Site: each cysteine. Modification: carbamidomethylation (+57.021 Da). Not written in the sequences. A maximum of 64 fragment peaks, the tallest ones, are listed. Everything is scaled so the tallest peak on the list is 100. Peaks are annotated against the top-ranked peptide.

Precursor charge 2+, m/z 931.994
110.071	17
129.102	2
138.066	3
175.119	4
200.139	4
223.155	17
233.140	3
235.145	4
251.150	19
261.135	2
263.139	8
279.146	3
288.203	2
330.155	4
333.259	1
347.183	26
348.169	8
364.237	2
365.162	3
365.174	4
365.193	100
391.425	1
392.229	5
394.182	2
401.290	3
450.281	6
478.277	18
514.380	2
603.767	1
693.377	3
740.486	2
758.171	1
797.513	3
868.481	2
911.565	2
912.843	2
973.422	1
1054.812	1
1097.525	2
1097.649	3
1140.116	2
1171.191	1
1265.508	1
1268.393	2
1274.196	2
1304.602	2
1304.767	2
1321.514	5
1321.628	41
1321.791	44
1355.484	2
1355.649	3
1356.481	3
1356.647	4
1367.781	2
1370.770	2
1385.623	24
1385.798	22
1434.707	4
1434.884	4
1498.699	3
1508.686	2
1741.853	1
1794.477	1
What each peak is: {"y1 +R": 175.119, "y2 +L": 288.203, "y3 +I": 401.290, "b3 +NLH": 365.193, "b4 +I": 478.277, "b3-H2O": 347.183, "b3-NH3": 348.169, "a2": 200.139, "a4": 450.281, "LHI internal": 364.237, "imm. H": 110.071}
Best hit: NLHIPTM(+15.99)ENGPELILR [90%]
PTMs: oxidation on M7
Molecular formula: C81H135N23O25S
Protein: Branched-chain-amino-acid aminotransferase, mitochondrial (BCAT2, O15382)
Observed mass: 1861.973 Da

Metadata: The biological source of the sample is Homo sapiens. Sample details: clinical group: histologically normal; time: adult; material: adrenal gland; extract: SDS-PAGE gel protein fractionation; method: gel fractionation, LTQ Orbitrap Elite; fraction: 16. The protease here was trypsin. Precursors were fragmented using HCD.